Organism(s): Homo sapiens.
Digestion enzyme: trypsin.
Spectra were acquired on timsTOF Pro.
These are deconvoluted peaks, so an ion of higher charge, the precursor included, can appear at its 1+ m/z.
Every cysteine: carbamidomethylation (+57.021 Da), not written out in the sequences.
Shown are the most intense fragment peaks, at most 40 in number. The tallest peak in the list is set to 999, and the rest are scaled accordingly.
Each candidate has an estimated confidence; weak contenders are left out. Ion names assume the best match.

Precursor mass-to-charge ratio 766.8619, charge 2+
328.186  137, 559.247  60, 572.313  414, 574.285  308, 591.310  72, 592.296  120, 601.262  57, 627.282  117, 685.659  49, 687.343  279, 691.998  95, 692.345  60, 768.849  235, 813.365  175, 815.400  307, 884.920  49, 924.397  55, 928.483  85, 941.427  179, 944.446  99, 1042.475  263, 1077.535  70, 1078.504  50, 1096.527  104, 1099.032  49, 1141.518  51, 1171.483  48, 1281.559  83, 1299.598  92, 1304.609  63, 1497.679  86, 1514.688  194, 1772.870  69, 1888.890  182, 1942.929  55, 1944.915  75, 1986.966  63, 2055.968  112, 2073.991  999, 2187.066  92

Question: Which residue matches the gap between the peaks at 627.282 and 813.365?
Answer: Delta = 186.083; match: tryptophan (W) (residue mass 186.079).

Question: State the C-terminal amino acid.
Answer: Glutamine (Q).

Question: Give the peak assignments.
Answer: 627.282 (y5), 813.365 (y6), 941.427 (y7), 1042.475 (y8), 1304.609 (y10), 328.186 (b3), 592.296 (b5), 1299.598 (b10), 924.397 (y7-NH3), 574.285 (b5-H2O)

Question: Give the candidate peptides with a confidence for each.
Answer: LDVYTQWHQQSQ (0.99)

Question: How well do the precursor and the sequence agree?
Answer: That is an error of +2.4 ppm, since the calculated m/z is 766.8601.